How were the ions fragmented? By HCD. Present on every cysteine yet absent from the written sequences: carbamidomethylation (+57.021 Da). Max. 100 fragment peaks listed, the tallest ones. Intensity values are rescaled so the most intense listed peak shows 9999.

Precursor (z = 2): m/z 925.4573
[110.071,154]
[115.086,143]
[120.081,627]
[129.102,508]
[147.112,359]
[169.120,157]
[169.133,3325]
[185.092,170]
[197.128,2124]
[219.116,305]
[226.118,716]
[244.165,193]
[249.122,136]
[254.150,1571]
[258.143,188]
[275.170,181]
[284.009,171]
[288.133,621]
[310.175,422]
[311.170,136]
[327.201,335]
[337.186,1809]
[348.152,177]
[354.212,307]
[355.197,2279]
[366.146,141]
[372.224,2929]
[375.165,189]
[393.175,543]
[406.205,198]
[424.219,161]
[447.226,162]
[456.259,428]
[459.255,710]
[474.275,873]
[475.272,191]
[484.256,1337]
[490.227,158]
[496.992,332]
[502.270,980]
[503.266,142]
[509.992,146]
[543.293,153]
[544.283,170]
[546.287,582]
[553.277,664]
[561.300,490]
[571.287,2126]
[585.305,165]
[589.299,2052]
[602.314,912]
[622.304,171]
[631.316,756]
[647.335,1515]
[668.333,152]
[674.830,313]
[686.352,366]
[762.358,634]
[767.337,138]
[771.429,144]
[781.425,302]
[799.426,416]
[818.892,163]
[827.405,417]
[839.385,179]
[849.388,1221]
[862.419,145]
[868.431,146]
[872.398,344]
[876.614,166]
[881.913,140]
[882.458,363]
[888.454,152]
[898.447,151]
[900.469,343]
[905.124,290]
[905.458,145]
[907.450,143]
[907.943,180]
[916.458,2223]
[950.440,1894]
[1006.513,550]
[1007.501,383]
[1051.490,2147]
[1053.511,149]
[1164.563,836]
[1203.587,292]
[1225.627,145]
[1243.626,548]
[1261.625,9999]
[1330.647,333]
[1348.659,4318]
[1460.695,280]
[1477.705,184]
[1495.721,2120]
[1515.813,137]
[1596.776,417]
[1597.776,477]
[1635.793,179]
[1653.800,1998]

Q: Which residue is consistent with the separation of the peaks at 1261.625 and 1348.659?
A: The residue matching the gap of 87.034 is serine (S), residue mass 87.032.

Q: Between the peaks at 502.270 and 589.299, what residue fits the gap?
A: The observed gap, 87.029, agrees with the residue mass of serine (S), 87.032.

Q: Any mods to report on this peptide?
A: Nope.

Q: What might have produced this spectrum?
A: PVGTFSPLTTSDTSSPQK, 99%

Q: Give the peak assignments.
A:
F immonium 120.08
y1-H2O 129.10
y1 147.11
a2 169.13
SP internal 185.09
b2 197.13
PQ internal 226.12
TF internal 249.12
b3 254.15
y2-NH3 258.14
y2 275.17
a4 327.20
b4-H2O 337.19
y3-H2O 354.21
b4 355.20
y3 372.22
GTFS internal 393.18
y4 459.26
b5-H2O 484.26
b5 502.27
y5 546.29
a6 561.30
b6-H2O 571.29
b6 589.30
y12-H2O^2+ 622.30
y12^2+ 631.32
y6 647.34
b7-H2O 668.33
y13^2+ 674.83
b7 686.35
y7 762.36
b8-H2O 781.43
b8 799.43
y16-NH3^2+ 818.89
y16^2+ 827.41
y8 849.39
y17-NH3^2+ 868.43
b9 900.47
p-H2O^2+ 916.46
y9 950.44
y10 1051.49
y11 1164.56
b12 1203.59
y12-H2O 1243.63
y12 1261.63
y13-H2O 1330.65
y13 1348.66
b15-H2O 1460.70
y14-H2O 1477.71
y14 1495.72
y15 1596.78
y15 M+1 1597.78
y16-H2O 1635.79
y16 1653.80

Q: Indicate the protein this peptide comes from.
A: Serine/threonine-protein kinase PAK 6 (PAK6, Q9NQU5), residues 314 to 331.

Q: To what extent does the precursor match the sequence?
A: Theoretical m/z = 925.4625, thus error = -5.7 ppm.

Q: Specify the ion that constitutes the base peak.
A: m/z 1261.625 corresponds to y12, i.e. the last 12 residues (PLTTSDTSSPQK), charge 1+.